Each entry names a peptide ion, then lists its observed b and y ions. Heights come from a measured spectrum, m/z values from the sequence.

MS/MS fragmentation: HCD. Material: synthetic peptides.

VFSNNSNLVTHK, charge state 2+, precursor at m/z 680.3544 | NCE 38
m=147.11 h=21.00 (y1)
m=247.14 h=56.01 (b2)
m=284.17 h=75.00 (y2)
m=334.18 h=8.00 (b3)
m=385.22 h=100.00 (y3)
m=456.75 h=2.00 (y8^2+)
m=484.29 h=45.00 (y4)
m=557.29 h=6.00 (y10^2+)
m=562.26 h=2.00 (b5)
m=597.37 h=18.99 (y5)
m=711.41 h=25.00 (y6)
m=798.45 h=35.01 (y7)
m=876.42 h=2.00 (b8)
m=912.49 h=22.00 (y8)
m=1026.53 h=15.00 (y9)
m=1113.56 h=48.00 (y10)
m=1260.63 h=6.00 (y11)

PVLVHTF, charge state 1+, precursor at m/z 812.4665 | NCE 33
m=166.09 h=4.00 (y1)
m=197.13 h=40.99 (b2)
m=267.13 h=7.00 (y2)
m=310.21 h=100.00 (b3)
m=404.19 h=98.00 (y3)
m=409.28 h=37.01 (b4)
m=503.26 h=17.00 (y4)
m=546.34 h=41.99 (b5)
m=616.35 h=11.00 (y5)
m=647.39 h=14.00 (b6)

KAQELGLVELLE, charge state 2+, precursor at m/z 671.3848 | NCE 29
m=148.06 h=22.00 (y1)
m=261.14 h=58.98 (y2)
m=328.20 h=3.00 (b3)
m=370.72 h=4.00 (b7^2+)
m=374.23 h=7.00 (y3)
m=420.25 h=18.01 (b8^2+)
m=457.24 h=4.00 (b4)
m=484.77 h=41.99 (b9^2+)
m=503.27 h=4.00 (y4)
m=541.32 h=15.00 (b10^2+)
m=570.32 h=11.00 (b5)
m=597.86 h=2.00 (b11^2+)
m=602.34 h=1.00 (y5)
m=627.35 h=4.00 (b6)
m=740.43 h=29.00 (b7)
m=839.50 h=31.01 (b8)
m=968.54 h=100.00 (b9)
m=1081.63 h=79.00 (b10)
m=1194.71 h=7.00 (b11)

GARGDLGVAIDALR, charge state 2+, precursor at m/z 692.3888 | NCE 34
m=129.07 h=6.00 (b2)
m=175.12 h=56.98 (y1)
m=285.17 h=16.00 (b3)
m=288.20 h=5.00 (y2)
m=359.24 h=100.00 (y3)
m=363.70 h=4.00 (b8^2+)
m=399.22 h=8.00 (b9^2+)
m=455.76 h=3.00 (b10^2+)
m=457.22 h=41.99 (b5)
m=474.27 h=8.00 (y4)
m=513.27 h=8.00 (b11^2+)
m=570.30 h=5.00 (b6)
m=587.35 h=5.00 (y5)
m=627.32 h=6.00 (b7)
m=628.36 h=6.00 (y12^2+)
m=658.39 h=18.01 (y6)
m=663.88 h=2.00 (y13^2+)
m=726.39 h=14.00 (b8)
m=757.46 h=7.00 (y7)
m=797.43 h=20.00 (b9)
m=814.48 h=26.00 (y8)
m=910.51 h=6.00 (b10)
m=927.56 h=34.01 (y9)
m=1025.54 h=58.01 (b11)
m=1042.59 h=5.00 (y10)
m=1096.57 h=11.00 (b12)
m=1099.61 h=20.00 (y11)
m=1209.66 h=8.00 (b13)

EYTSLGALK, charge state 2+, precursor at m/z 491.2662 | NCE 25
m=147.11 h=16.00 (y1)
m=260.20 h=16.00 (y2)
m=293.11 h=11.00 (b2)
m=294.69 h=1.00 (y6^2+)
m=331.23 h=7.00 (y3)
m=345.21 h=29.00 (y7^2+)
m=388.26 h=89.01 (y4)
m=394.16 h=1.00 (b3)
m=426.74 h=4.00 (y8^2+)
m=501.34 h=49.00 (y5)
m=588.37 h=85.99 (y6)
m=689.42 h=100.00 (y7)
m=852.48 h=5.00 (y8)

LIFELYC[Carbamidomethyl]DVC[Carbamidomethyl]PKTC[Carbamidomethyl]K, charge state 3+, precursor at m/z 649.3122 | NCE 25
m=147.11 h=1.00 (y1)
m=227.18 h=31.01 (b2)
m=307.14 h=2.00 (y2)
m=374.24 h=4.00 (b3)
m=397.19 h=2.00 (y6^2+)
m=408.19 h=3.00 (y3)
m=446.72 h=2.00 (y7^2+)
m=503.29 h=7.00 (b4)
m=504.24 h=1.00 (y8^2+)
m=584.25 h=14.00 (y9^2+)
m=616.37 h=2.00 (b5)
m=633.34 h=9.00 (y5)
m=665.78 h=34.01 (y10^2+)
m=722.33 h=36.01 (y11^2+)
m=786.85 h=22.00 (y12^2+)
m=793.37 h=7.00 (y6)
m=860.38 h=100.00 (y13^2+)
m=892.44 h=3.00 (y7)
m=916.92 h=5.00 (y14^2+)
m=1007.46 h=4.00 (y8)
m=1167.50 h=5.00 (y9)
m=1330.56 h=3.00 (y10)

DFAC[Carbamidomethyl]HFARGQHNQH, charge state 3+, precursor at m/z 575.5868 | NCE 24
m=156.08 h=77.00 (y1)
m=263.10 h=31.01 (b2)
m=284.14 h=2.00 (y2)
m=334.14 h=13.00 (b3)
m=398.18 h=6.00 (y3)
m=438.71 h=5.00 (y7^2+)
m=474.23 h=13.00 (y8^2+)
m=494.17 h=3.00 (b4)
m=503.22 h=7.00 (b8^2+)
m=535.24 h=5.00 (y4)
m=547.77 h=25.00 (y9^2+)
m=595.76 h=5.00 (b10^2+)
m=616.30 h=50.98 (y10^2+)
m=631.23 h=5.00 (b5)
m=663.30 h=5.00 (y5)
m=664.29 h=11.00 (b11^2+)
m=696.31 h=56.98 (y11^2+)
m=720.32 h=3.00 (y6)
m=721.31 h=18.01 (b12^2+)
m=731.83 h=100.00 (y12^2+)
m=778.30 h=3.00 (b6)
m=785.34 h=68.02 (b13^2+)

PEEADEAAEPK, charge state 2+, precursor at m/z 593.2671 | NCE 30
m=227.10 h=58.98 (b2)
m=356.15 h=17.00 (b3)
m=373.21 h=17.00 (y3)
m=427.18 h=9.00 (b4)
m=444.25 h=100.00 (y4)
m=542.21 h=25.00 (b5)
m=644.33 h=11.00 (y6)
m=671.25 h=8.00 (b6)
m=742.29 h=54.00 (b7)
m=759.35 h=13.00 (y7)
m=830.39 h=9.00 (y8)
m=959.43 h=31.01 (y9)
m=1088.47 h=18.01 (y10)

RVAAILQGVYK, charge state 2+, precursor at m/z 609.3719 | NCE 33
m=147.11 h=43.99 (y1)
m=256.18 h=3.00 (b2)
m=310.18 h=83.98 (y2)
m=312.71 h=14.00 (b6^2+)
m=376.74 h=13.00 (b7^2+)
m=398.25 h=6.00 (b4)
m=405.25 h=20.00 (b8^2+)
m=409.24 h=4.00 (y3)
m=454.79 h=4.00 (b9^2+)
m=466.27 h=17.00 (y4)
m=511.34 h=38.99 (b5)
m=594.32 h=4.00 (y5)
m=624.42 h=38.99 (b6)
m=707.41 h=5.00 (y6)
m=752.48 h=27.00 (b7)
m=809.50 h=100.00 (b8)
m=891.53 h=7.00 (y8)
m=908.57 h=93.02 (b9)
m=962.57 h=5.00 (y9)
m=1061.64 h=4.00 (y10)
m=1071.63 h=31.01 (b10)

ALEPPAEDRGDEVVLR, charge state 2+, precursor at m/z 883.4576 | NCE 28
m=175.12 h=6.25 (y1)
m=472.27 h=6.25 (y8^2+)
m=615.38 h=12.50 (y5)
m=726.88 h=100.00 (y13^2+)
m=1151.53 h=6.25 (b11)

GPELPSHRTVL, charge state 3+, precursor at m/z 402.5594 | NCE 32
m=132.10 h=17.00 (y1)
m=155.08 h=25.00 (b2)
m=231.17 h=3.00 (y2)
m=284.12 h=12.00 (b3)
m=313.19 h=13.00 (y5^2+)
m=356.71 h=9.00 (y6^2+)
m=397.21 h=3.00 (b4)
m=405.24 h=100.00 (y7^2+)
m=461.78 h=13.00 (y8^2+)
m=488.32 h=18.01 (y4)
m=526.30 h=5.00 (y9^2+)
m=574.82 h=1.00 (y10^2+)
m=625.38 h=30.00 (y5)
m=712.41 h=37.99 (y6)
m=809.46 h=72.02 (y7)
m=922.55 h=2.00 (y8)